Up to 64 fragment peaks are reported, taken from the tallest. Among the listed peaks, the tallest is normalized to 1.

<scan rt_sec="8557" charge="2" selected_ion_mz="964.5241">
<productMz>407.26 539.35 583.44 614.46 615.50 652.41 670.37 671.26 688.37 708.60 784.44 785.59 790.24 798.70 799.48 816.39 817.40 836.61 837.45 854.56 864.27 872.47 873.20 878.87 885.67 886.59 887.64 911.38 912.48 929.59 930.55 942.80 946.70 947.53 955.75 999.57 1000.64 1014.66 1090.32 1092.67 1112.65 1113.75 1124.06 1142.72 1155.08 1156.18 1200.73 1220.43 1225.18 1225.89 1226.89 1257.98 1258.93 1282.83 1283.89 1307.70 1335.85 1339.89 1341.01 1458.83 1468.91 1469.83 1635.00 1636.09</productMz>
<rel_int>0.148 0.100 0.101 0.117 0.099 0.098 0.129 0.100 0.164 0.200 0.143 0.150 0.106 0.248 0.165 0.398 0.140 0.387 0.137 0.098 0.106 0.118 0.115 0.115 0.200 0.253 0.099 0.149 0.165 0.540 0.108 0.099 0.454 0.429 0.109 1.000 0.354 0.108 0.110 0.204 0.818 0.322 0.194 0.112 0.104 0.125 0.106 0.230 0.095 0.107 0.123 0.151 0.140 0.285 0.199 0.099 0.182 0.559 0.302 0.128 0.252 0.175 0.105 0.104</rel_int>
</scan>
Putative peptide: ALFQEGGLLYQSTLLFK - 0.90
Modified residues: none
Mass error: -6.1 ppm
Matched intensity: 57%
Bonds covered: 12 of 16
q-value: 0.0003
Species: Bacillus subtilis
Neutral mass: 1927.034 Da
Ions assigned: y3 = 407.26, y6 = 708.60, y7 = 836.61, y8 = 999.57, y9 = 1112.65, y10 = 1225.89, y11 = 1282.83, y12 = 1339.89, y12(2+) = 670.37, y13 = 1468.91, y15(2+) = 872.47, b8 = 816.39, b9 = 929.59, b10 = 1092.67, b12 = 1307.70, b15 = 1635.00, b9-17 = 912.48, prec-18(2+) = 955.75, b8 13C = 817.40, y7 13C = 837.45, b9 13C = 930.55, y8 13C = 1000.64, y9 13C = 1113.75, y11 13C = 1283.89, y12 13C = 1341.01, y13 13C = 1469.83, b15 13C = 1636.09

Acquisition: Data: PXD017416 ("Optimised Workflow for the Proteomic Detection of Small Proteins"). This sample is of Bacillus subtilis subsp. subtilis str. 168 origin. Conditions of this sample: strain: 168 trp+; material: cells; extract: trypsin digest; method: LTQ Orbitrap Elite, CID. The digestion used trypsin. MS/MS fragmentation: CID. Fragments were measured at unit resolution, so match them within 0.5 m/z.